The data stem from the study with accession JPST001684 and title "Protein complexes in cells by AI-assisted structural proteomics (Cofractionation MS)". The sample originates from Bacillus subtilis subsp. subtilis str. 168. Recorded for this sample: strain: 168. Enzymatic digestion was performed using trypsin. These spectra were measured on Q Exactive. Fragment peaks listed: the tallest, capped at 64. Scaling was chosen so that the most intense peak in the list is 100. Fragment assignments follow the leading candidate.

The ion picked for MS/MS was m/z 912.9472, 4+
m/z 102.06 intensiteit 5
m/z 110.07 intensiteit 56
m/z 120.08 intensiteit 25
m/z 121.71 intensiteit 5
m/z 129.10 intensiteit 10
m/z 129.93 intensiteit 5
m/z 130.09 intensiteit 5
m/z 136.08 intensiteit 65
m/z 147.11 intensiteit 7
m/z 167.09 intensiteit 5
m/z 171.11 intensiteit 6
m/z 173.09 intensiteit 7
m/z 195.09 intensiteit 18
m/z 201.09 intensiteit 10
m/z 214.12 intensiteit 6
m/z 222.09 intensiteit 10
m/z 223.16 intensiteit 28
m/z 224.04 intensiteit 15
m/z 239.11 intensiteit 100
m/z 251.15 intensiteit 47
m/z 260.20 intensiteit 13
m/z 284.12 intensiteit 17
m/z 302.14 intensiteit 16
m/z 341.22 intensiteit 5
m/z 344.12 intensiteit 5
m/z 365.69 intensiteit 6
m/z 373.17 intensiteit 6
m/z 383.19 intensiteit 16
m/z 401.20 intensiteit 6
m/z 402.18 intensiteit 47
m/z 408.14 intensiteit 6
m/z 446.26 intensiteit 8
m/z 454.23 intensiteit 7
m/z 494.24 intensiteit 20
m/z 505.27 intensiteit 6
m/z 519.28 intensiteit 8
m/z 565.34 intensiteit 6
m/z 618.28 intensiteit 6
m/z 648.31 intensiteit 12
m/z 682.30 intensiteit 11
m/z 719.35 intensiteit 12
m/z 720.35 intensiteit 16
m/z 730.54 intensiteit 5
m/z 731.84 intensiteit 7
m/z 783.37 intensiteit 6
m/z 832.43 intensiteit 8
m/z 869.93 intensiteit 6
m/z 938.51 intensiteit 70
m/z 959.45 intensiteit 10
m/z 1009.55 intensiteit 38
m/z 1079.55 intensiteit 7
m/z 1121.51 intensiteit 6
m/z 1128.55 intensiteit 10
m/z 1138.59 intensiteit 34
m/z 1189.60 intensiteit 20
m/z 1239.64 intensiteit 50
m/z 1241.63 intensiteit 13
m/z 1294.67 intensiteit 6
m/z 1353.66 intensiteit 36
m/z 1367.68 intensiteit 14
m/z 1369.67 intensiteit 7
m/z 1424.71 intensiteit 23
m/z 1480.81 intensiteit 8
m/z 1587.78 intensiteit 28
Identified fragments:
147.11: y1 +K
565.34: y4 +YVR
938.51: y7 +PFE
1009.55: y8 +A
505.27: y8 2+
1138.59: y9 +E
1239.64: y10 +T
1367.68: y11 +Q
251.15: b2 +HL
494.24: b5 +GAD
365.69: b7 2+ +VH
682.30: b12 2+
731.84: b13 2+ +V
129.10: y1-H2O
130.09: y1-NH3
959.45: b18-NH3 2+
223.16: a2
171.11: internal-LG
173.09: internal-EA-CO
201.09: internal-EA
214.12: internal-VN
284.12: internal-TEA-H2O
302.14: internal-TEA
102.06: E immonium
110.07: H immonium
120.08: F immonium
136.08: Y immonium
Match: HLGADVHFENNEVTVNASYALQTEAPFEYVRK
Confidence: strong
PTMs: none; Theoretical neutral mass: 3647.7645 Da; Share of listed intensity explained: 53%; Cleavages seen: 12 of 31; Taxon: Bacillus subtilis; Neutral mass: 3647.760 Da